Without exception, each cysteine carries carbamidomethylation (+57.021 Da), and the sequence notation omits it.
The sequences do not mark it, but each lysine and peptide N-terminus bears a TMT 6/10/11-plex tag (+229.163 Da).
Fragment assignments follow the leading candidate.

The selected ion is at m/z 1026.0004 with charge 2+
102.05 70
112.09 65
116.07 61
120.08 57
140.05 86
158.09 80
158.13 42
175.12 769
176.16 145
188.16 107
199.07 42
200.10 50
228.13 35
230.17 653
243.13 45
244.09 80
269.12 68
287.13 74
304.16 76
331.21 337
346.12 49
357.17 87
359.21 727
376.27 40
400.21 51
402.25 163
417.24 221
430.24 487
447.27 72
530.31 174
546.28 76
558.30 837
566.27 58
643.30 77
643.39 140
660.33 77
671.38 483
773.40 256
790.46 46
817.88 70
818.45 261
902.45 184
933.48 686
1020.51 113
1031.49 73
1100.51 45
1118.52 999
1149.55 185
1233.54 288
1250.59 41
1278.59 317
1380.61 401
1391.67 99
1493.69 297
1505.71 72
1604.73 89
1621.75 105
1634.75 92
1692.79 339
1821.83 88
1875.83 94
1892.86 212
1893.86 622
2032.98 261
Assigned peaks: {"102.05": "imm E", "112.09": "imm R-NH3", "120.08": "imm F", "158.09": "y1-NH3", "175.12": "y1", "200.10": "int(AQ)", "228.13": "int(LN)", "230.17": "whole tag", "243.13": "int(EL)", "244.09": "int(NE)", "287.13": "y2-NH3", "304.16": "y2", "331.21": "a1", "346.12": "int(SEE)", "357.17": "int(ELN)", "359.21": "b1", "400.21": "y3-NH3", "402.25": "a2", "417.24": "y3", "430.24": "b2", "530.31": "a3", "546.28": "y4", "558.30": "b3", "643.30": "y5-NH3", "643.39": "a4", "660.33": "y5", "671.38": "b4", "773.40": "y6", "790.46": "a5", "818.45": "b5", "902.45": "y7", "933.48": "b6", "1020.51": "b7", "1031.49": "y8", "1100.51": "y9-H2O", "1118.52": "y9", "1149.55": "b8", "1233.54": "y10", "1250.59": "a9", "1278.59": "b9", "1380.61": "y11", "1391.67": "b10", "1493.69": "y12", "1505.71": "b11", "1604.73": "y13-NH3", "1621.75": "y13", "1634.75": "b12", "1692.79": "y14"}
Best hit: EAQLFDSEELNEIER (prob. 99%)
Chemical formula: C85[13C]4H140N21[15N]O33
Error: -9.5 ppm
Intensity explained: 84%
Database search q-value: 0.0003

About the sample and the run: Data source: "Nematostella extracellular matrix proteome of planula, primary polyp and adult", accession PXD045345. This one is from Nematostella vectensis. The digestion used trypsin. Analysis was carried out on Q Exactive.